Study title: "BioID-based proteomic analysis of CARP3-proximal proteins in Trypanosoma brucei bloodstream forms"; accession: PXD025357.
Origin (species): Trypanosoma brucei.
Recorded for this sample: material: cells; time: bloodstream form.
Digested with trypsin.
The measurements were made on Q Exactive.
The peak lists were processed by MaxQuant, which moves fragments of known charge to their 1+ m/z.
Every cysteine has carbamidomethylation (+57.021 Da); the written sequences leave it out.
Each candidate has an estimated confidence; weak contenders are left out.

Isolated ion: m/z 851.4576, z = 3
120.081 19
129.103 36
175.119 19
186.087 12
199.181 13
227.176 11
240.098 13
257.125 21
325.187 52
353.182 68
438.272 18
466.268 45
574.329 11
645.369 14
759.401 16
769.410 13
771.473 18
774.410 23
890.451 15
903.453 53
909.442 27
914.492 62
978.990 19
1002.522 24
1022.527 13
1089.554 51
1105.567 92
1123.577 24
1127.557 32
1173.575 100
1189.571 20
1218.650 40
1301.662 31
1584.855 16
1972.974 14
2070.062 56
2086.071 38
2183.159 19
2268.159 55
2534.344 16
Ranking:
  QGALLLEQDGIIKPWMGGEIS[Formyl]LR (confidence 0.85)
Modified residues: formylation on S21 | Chemical formula: C114H186N30O34S | Calculated mass: 2551.3468 Da | Neutral mass: 2551.351 Da
Assignments: y1 (175.119), y5 (645.369), y7 (759.401), y8 (890.451), y10 (1173.575), y11 (1301.662), y14 (1584.855), y16^2 (914.492), y17^2 (978.990), y18 (2070.062), y19 (2183.159), b2 (186.087), b3 (257.125), b3-NH3 (240.098), b4-NH3 (353.182), b5-NH3 (466.268), internal LL-CO (199.181), internal LL (227.176)